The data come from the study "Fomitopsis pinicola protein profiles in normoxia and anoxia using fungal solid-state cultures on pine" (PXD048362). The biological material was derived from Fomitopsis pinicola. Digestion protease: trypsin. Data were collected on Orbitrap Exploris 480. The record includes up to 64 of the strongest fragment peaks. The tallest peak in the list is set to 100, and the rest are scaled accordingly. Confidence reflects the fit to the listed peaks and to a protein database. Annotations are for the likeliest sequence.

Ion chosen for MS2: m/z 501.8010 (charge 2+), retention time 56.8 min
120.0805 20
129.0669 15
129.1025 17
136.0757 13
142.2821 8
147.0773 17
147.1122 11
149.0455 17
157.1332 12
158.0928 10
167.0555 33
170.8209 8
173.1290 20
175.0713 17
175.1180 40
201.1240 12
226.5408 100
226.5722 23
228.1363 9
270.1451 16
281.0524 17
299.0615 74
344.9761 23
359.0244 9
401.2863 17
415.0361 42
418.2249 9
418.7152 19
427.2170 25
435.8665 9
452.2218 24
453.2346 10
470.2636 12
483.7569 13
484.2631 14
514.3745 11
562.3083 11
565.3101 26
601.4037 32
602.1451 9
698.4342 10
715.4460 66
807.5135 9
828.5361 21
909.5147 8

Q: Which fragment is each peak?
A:
175.12  y1
401.29  y3
514.37  y4
601.40  y5
715.45  y6
828.54  y7
175.07  b2
158.09  y1-NH3
270.15  b3-H2O
147.08  a2

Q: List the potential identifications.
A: SSINSLLLR [0.99]

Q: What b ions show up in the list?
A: b2.

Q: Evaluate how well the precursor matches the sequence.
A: The calculated m/z equals 501.8007; accordingly, the error equals +0.5 ppm.

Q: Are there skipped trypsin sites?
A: No missed sites.